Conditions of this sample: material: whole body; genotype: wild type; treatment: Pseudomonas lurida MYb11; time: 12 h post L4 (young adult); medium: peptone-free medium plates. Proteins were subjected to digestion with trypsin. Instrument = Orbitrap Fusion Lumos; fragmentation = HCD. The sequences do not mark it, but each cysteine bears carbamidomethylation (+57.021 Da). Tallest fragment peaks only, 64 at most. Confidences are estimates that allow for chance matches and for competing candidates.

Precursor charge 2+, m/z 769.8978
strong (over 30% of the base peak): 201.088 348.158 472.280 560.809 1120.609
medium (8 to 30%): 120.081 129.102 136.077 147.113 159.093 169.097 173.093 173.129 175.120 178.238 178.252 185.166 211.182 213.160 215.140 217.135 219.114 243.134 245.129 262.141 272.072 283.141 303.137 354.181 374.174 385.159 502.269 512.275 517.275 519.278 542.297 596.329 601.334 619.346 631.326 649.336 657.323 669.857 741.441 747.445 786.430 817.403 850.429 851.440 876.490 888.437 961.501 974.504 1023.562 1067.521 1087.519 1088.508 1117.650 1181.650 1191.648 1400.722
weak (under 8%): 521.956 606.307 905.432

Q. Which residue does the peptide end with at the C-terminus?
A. K (lysine).

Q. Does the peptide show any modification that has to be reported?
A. The answer is no.

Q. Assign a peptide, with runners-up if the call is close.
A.
1. AEFAPFEKFPLDK	very high

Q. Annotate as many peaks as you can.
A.
- 120.081: immonium F
- 129.102: y1-H2O
- 147.113: y1
- 169.097: int AP
- 173.093: a2
- 201.088: b2
- 217.135: int PF-CO
- 219.114: int FA
- 245.129: int PF
- 262.141: y2
- 348.158: b3
- 374.174: int PFE
- 472.280: y4
- 502.269: int PFEK
- 560.809: y9 2+
- 596.329: y10 2+
- 601.334: y5-H2O
- 619.346: y5
- 649.336: int PFEKF
- 669.857: y11 2+
- 747.445: y6
- 876.490: y7
- 1023.562: y8
- 1067.521: b9
- 1120.609: y9
- 1191.648: y10

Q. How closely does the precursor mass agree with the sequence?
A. Theoretical m/z 769.8981; mass error -0.4 ppm.

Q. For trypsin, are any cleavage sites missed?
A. 1 found, after K8.